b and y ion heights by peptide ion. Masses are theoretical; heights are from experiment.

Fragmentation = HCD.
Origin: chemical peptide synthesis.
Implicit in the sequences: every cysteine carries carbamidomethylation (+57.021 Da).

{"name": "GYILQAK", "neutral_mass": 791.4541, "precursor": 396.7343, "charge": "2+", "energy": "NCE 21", "peaks": [[147.113,2,"y1"],[218.150,6,"y2"],[221.092,29,"b2"],[286.692,14,"y5²⁺"],[334.176,9,"b3"],[346.208,9,"y3"],[368.224,4,"y6²⁺"],[459.293,58,"y4"],[572.377,100,"y5"]]}

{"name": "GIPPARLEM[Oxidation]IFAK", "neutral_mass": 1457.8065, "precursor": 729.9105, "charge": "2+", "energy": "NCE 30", "peaks": [[147.113,14,"y1"],[171.113,5,"b2"],[218.150,11,"y2"],[365.218,9,"y3"],[547.805,1,"y9²⁺"],[621.339,1,"b11²⁺"],[625.338,2,"y5"],[644.858,100,"y11²⁺"],[701.400,2,"y12²⁺"],[834.483,2,"b8"],[981.519,1,"b9"],[1094.603,6,"y9"],[1191.655,7,"y10"],[1241.671,5,"b11"],[1288.708,8,"y11"],[1312.708,6,"b12"]]}

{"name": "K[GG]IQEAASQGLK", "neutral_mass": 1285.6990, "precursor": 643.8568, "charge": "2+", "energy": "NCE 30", "peaks": [[147.113,7,"y1"],[260.197,3,"y2"],[317.218,9,"y3"],[356.229,24,"b2"],[445.277,5,"y4"],[484.288,13,"b3"],[532.309,13,"y5"],[603.346,18,"y6"],[613.330,5,"b4"],[674.383,27,"y7"],[684.367,5,"b5"],[755.405,4,"b6"],[803.426,34,"y8"],[842.437,1,"b7"],[931.484,100,"y9"],[970.495,2,"b8"],[1027.517,3,"b9"],[1044.568,17,"y10"],[1140.601,1,"b10"]]}

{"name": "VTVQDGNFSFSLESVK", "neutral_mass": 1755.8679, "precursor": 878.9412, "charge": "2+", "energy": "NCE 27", "peaks": [[147.113,12,"y1"],[201.123,44,"b2"],[246.181,7,"y2"],[300.192,4,"b3"],[333.213,31,"y3"],[428.250,12,"b4"],[462.256,22,"y4"],[543.277,15,"b5"],[575.340,14,"y5"],[600.299,2,"b6"],[662.372,36,"y6"],[714.342,6,"b7"],[729.349,37,"y13²⁺"],[778.883,25,"y14²⁺"],[809.440,30,"y7"],[829.407,3,"y15²⁺"],[861.410,11,"b8"],[896.472,73,"y8"],[948.442,2,"b9"],[1043.541,45,"y9"],[1095.510,2,"b10"],[1157.584,17,"y10"],[1214.605,61,"y11"],[1329.632,100,"y12"],[1424.669,2,"b13"],[1457.691,43,"y13"],[1556.759,13,"y14"]]}

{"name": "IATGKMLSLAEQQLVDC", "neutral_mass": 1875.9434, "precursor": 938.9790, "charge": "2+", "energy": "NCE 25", "peaks": [[179.048,28,"y1"],[185.128,10,"b2"],[294.075,57,"y2"],[393.144,30,"y3"],[506.228,18,"y4"],[558.310,5,"b11²⁺"],[622.339,12,"b12²⁺"],[634.286,15,"y5"],[686.369,100,"b13²⁺"],[742.911,80,"b14²⁺"],[762.345,17,"y6"],[792.445,20,"b15²⁺"],[802.449,18,"b8"],[846.918,6,"y15²⁺"],[849.958,10,"b16²⁺"],[891.388,11,"y7"],[915.533,44,"b9"],[962.425,12,"y8"],[986.570,34,"b10"],[1075.509,5,"y9"],[1115.613,30,"b11"],[1243.672,16,"b12"],[1371.730,13,"b13"],[1484.814,13,"b14"],[1583.883,9,"b15"]]}

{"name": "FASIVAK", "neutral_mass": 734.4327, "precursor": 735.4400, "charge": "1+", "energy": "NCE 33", "peaks": [[147.113,23,"y1"],[218.150,53,"y2"],[219.113,42,"b2"],[306.145,100,"b3"],[317.218,78,"y3"],[419.229,36,"b4"],[430.302,18,"y4"],[517.334,27,"y5"],[518.297,20,"b5"],[588.372,7,"y6"],[589.334,5,"b6"]]}

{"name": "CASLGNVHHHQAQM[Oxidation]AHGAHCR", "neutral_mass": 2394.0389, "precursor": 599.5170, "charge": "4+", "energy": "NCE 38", "peaks": [[175.119,16,"y1"],[232.075,36,"b2"],[319.107,39,"b3"],[335.150,12,"y2"],[369.167,31,"y6²⁺"],[404.685,5,"y7²⁺"],[472.209,17,"y3"],[473.875,4,"y12³⁺"],[519.562,5,"y13³⁺"],[543.246,12,"y4"],[565.248,5,"y14³⁺"],[577.751,6,"y10²⁺"],[600.267,100,"y5"],[655.292,16,"y17³⁺"],[692.987,4,"y18³⁺"],[710.310,14,"y12²⁺"],[721.998,6,"y19³⁺"],[737.326,43,"y6"],[778.839,13,"y13²⁺"],[808.363,17,"y7"],[847.368,3,"y14²⁺"],[955.398,4,"y8"]]}

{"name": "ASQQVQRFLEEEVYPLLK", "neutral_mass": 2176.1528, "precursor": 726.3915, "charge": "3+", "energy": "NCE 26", "peaks": [[147.113,14,"y1"],[159.076,12,"b2"],[260.197,11,"y2"],[287.135,10,"b3"],[317.202,1,"y5²⁺"],[366.736,2,"y6²⁺"],[373.281,3,"y3"],[399.714,27,"b7²⁺"],[415.194,27,"b4"],[470.334,88,"y4"],[473.249,38,"b8²⁺"],[495.779,5,"y8²⁺"],[514.262,25,"b5"],[529.791,36,"b9²⁺"],[560.300,4,"y9²⁺"],[594.312,44,"b10²⁺"],[616.842,2,"y10²⁺"],[633.397,91,"y5"],[642.321,8,"b6"],[658.833,35,"b11²⁺"],[690.376,2,"y11²⁺"],[723.355,67,"b12²⁺"],[732.465,80,"y6"],[768.427,43,"y12²⁺"],[772.889,12,"b13²⁺"],[798.422,18,"b7"],[832.456,100,"y13²⁺"],[854.420,5,"b14²⁺"],[861.508,55,"y7"],[881.991,86,"y14²⁺"],[945.490,27,"b8"],[946.020,100,"y15²⁺"],[959.489,2,"b16²⁺"],[990.551,75,"y8"],[1010.049,22,"y16²⁺"],[1058.574,34,"b9"],[1119.593,76,"y9"],[1187.617,19,"b10"],[1232.677,11,"y10"],[1316.659,5,"b11"],[1379.746,1,"y11"]]}

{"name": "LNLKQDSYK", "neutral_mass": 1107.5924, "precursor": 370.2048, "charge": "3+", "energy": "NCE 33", "peaks": [[147.113,100,"y1"],[199.108,4,"y3²⁺"],[228.134,30,"b2"],[310.176,40,"y2"],[341.218,2,"b3"],[384.698,34,"y6²⁺"],[397.208,57,"y3"],[441.240,16,"y7²⁺"],[498.261,11,"y8²⁺"],[512.235,50,"y4"],[640.294,74,"y5"],[768.389,80,"y6"],[881.473,7,"y7"]]}

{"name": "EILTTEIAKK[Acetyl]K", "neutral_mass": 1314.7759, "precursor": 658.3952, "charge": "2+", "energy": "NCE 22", "peaks": [[147.113,14,"y1"],[243.134,41,"b2"],[317.218,21,"y2"],[356.218,16,"b3"],[445.313,15,"y3"],[457.266,9,"b4"],[480.790,22,"y8²⁺"],[516.350,23,"y4"],[537.332,100,"y9²⁺"],[585.342,3,"b10²⁺"],[593.874,21,"y10²⁺"],[629.434,20,"y5"],[687.356,9,"b6"],[758.477,17,"y6"],[859.525,36,"y7"],[871.477,6,"b8"],[960.572,53,"y8"],[1073.656,30,"y9"],[1169.678,13,"b10"]]}

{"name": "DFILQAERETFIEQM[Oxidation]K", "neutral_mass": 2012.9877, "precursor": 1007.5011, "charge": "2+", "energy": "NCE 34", "peaks": [[147.113,22,"y1"],[263.103,100,"b2"],[294.148,53,"y2"],[376.187,80,"b3"],[422.207,10,"y3"],[487.259,35,"b8²⁺"],[489.271,15,"b4"],[551.249,20,"y4"],[551.780,4,"b9²⁺"],[599.300,1,"y9²⁺"],[602.304,8,"b10²⁺"],[617.329,4,"b5"],[664.333,7,"y5"],[675.838,2,"b11²⁺"],[688.366,6,"b6"],[763.369,2,"y12²⁺"],[796.901,1,"b13²⁺"],[811.402,5,"y6"],[817.409,2,"b7"],[819.911,5,"y13²⁺"],[876.453,3,"y14²⁺"],[912.450,2,"y7"],[949.988,4,"y15²⁺"],[973.510,9,"b8"],[1102.553,8,"b9"],[1197.593,4,"y9"],[1203.600,17,"b10"],[1326.636,1,"y10"],[1350.669,23,"b11"],[1397.673,3,"y11"],[1463.753,11,"b12"],[1592.796,3,"b13"]]}

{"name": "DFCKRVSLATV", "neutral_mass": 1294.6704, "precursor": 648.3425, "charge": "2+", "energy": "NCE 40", "peaks": [[118.086,36,"y1"],[219.134,100,"y2"],[263.103,23,"b2"],[290.171,3,"y3"],[354.168,8,"b5²⁺"],[403.703,3,"b6²⁺"],[423.133,14,"b3"],[447.219,9,"b7²⁺"],[503.761,4,"b8²⁺"],[539.279,3,"b9²⁺"],[589.803,2,"b10²⁺"],[707.329,23,"b5"],[745.457,15,"y7"],[806.398,8,"b6"],[873.552,15,"y8"],[893.430,19,"b7"],[1006.514,16,"b8"],[1033.582,22,"y9"],[1077.551,20,"b9"],[1178.599,2,"b10"]]}

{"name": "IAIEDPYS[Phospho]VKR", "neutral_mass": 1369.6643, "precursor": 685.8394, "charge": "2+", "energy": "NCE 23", "peaks": [[175.119,14,"y1"],[185.128,32,"b2"],[298.213,25,"b3"],[303.214,7,"y2"],[402.282,7,"y3"],[415.202,5,"y6²⁺"],[427.255,22,"b4"],[472.716,8,"y7²⁺"],[537.237,5,"y8²⁺"],[542.282,77,"b5"],[569.281,5,"y4"],[593.779,76,"y9²⁺"],[629.297,32,"y10²⁺"],[829.397,100,"y6"],[944.424,41,"y7"],[1073.466,28,"y8"],[1186.550,11,"y9"],[1196.560,5,"b10"]]}